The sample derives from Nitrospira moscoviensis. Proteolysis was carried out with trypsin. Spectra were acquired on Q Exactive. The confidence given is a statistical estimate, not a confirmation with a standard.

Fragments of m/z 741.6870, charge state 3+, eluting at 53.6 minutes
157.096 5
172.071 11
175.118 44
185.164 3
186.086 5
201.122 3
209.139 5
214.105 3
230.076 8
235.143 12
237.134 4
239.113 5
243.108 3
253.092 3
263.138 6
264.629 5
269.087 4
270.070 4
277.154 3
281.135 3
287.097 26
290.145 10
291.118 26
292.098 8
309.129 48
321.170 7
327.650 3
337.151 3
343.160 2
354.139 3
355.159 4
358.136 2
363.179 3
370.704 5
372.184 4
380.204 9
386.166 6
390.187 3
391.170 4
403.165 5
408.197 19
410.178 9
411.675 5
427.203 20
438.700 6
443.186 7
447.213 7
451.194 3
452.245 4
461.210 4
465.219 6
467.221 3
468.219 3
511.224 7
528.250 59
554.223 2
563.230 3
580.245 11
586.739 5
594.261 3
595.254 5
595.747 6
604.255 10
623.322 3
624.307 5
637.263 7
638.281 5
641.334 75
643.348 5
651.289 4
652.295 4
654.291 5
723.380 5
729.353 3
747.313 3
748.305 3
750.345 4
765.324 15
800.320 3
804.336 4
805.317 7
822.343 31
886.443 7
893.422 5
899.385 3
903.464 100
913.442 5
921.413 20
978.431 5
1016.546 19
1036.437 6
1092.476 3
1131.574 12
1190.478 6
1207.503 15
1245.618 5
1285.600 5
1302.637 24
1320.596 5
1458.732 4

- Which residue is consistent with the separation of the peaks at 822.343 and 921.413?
  A residue mass of 99.068, that of valine (V), matches the observed gap of 99.070.

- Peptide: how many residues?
  The peptide has 21 residues.

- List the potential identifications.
    GNHVGDGQGVGNDIYVITHDR, 99%

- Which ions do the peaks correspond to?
  157.10: int. VG, 172.07: b2, 175.12: y1, 186.09: int. GQ, 209.14: int. HV-CO, 214.11: y3^2, 230.08: int. ND, 235.14: int. YV-CO, 237.13: int. HV, 239.11: int. TH, 243.11: int. GQG, 253.09: int. HD, 263.14: int. YV, 264.63: y4^2, 277.15: int. IY, 281.14: a3, 287.10: int. GND, 290.15: y2, 291.12: b3-H2O, 309.13: b3, 321.17: y5^2, 343.16: int. NDI, 354.14: int. THD, 358.14: int. GDGQ, 370.70: y6^2, 380.20: a4, 386.17: int. VGND, 390.19: b4-H2O, 391.17: b4-NH3, 403.17: b9-NH3^2, 408.20: b4, 410.18: y3-NH3, 411.68: b9^2, 427.20: y3, 447.21: b5-H2O, 461.21: b10^2, 465.22: b5, 467.22: int. ITHD, 511.22: y4-NH3, 528.25: y4, 580.25: b6, 595.25: b13-H2O^2, 595.75: b13-NH3^2, 604.26: b13^2, 624.31: y5-NH3, 637.26: b7, 641.33: y5, 723.38: y6-NH3, 747.31: b8-H2O, 748.31: b8-NH3, 765.32: b8, 804.34: b9-H2O, 805.32: b9-NH3, 822.34: b9, 886.44: y7-NH3, 893.42: a10, 903.46: y7, 921.41: b10, 978.43: b11, 1016.55: y8, 1092.48: b12, 1131.57: y9, 1190.48: b13-NH3, 1207.50: b13, 1245.62: y10, 1285.60: y11-NH3, 1302.64: y11, 1320.60: b14, 1458.73: y13

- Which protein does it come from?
  Putative ferredoxin-like protein YfhL (yfhL, A0A0K2GAZ5), residues 35 to 55.

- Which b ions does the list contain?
  b2, b3, b4, b5, b6, b7, b8, b9, b10, b11, b12, b13 and b14.

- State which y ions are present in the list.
  y1, y2, y3, y4, y5, y6, y7, y8, y9, y10, y11 and y13.